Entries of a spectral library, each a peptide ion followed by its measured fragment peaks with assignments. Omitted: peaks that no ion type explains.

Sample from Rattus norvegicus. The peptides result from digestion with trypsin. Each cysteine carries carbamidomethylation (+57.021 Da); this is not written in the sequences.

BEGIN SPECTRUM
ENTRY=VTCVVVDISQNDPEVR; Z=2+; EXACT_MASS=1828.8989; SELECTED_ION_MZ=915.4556
"m/z","Abundance","Ion"
"133.043","241","imm C(cam)"
"158.092","25","y(1)-NH3"
"171.149","34","int. VV-CO"
"173.128","46","a(2)"
"175.118","167","y(1)"
"183.113","35","b(2)-H2O"
"199.143","67","int. VV"
"201.123","83","b(2)"
"227.102","49","int. PE"
"229.118","18","int. DI"
"232.111","213","int. CV-CO"
"257.159","29","y(2)-NH3"
"260.105","148","int. CV"
"262.085","83","int. TC"
"274.186","221","y(2)"
"298.211","26","int. VVV"
"314.170","34","int. VVD"
"326.169","20","int. PEV"
"343.142","326","b(3)-H2O"
"359.173","132","int. CVV"
"361.153","326","b(3)"
"432.226","57","a(4)"
"442.210","51","b(4)-H2O"
"460.221","221","b(4)"
"483.254","68","y(4)-NH3"
"500.281","999","y(4)"
"531.293","24","a(5)"
"541.278","28","b(5)-H2O"
"559.288","65","b(5)"
"615.307","35","y(5)"
"729.345","28","y(6)"
"857.412","49","y(7)"
"944.440","181","y(8)"
"1057.523","160","y(9)"
"1172.550","236","y(10)"
"1271.618","230","y(11)"
"1370.689","171","y(12)"
"1469.767","40","y(13)"
END SPECTRUM
Match probability: 99%

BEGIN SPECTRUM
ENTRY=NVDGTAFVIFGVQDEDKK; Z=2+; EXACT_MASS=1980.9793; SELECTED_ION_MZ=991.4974
"m/z","Abundance","Ion"
"120.081","293","imm F"
"129.102","660","y(1)-H2O"
"147.112","186","y(1)"
"186.124","999","a(2)"
"214.118","534","b(2)"
"634.302","221","y(5)"
"762.359","218","y(6)"
"918.449","410","y(8)"
"1065.517","435","y(9)"
"1178.605","486","y(10)"
"1277.668","250","y(11)"
"1424.734","238","y(12)"
END SPECTRUM
Match probability: 99%